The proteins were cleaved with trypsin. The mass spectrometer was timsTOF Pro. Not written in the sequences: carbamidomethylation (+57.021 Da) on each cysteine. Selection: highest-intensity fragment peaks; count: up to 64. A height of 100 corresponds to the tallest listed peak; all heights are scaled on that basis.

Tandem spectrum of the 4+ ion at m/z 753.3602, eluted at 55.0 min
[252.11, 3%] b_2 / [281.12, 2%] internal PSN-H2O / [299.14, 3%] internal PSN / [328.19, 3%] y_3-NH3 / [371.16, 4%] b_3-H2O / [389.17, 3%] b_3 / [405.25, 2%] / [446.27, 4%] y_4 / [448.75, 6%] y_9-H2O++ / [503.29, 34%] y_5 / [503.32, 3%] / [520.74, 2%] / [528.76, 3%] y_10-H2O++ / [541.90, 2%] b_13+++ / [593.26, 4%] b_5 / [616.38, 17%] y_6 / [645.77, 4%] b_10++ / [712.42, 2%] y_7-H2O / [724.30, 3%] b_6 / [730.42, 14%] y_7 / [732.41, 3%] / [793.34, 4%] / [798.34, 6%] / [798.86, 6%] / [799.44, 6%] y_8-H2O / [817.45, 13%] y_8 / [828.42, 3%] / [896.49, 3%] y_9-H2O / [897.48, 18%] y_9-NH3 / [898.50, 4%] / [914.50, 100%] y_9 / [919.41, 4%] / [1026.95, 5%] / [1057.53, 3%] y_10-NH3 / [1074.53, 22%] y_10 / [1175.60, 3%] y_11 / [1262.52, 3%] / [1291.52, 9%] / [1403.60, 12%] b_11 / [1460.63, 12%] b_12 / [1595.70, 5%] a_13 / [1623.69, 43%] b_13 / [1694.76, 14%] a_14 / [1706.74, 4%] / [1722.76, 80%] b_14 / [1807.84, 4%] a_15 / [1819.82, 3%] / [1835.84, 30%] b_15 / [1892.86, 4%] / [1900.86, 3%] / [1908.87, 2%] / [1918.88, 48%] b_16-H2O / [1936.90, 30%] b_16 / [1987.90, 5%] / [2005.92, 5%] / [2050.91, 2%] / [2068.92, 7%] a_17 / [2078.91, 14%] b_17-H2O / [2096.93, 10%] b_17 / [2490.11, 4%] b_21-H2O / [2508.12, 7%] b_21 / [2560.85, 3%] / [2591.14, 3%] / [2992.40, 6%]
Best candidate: HNHGFMWNEHLGYVLTCPSNLGTGLR
Probability correct: 99%
Molecular formula: C133H196N40O37S2
Share of listed intensity explained: 86%
Bond coverage: 17 of 25
Neutral mass: 3009.412 Da
Order not fixed by the main ion series: H1-N2, G4-F5, W7-H10, T23-R26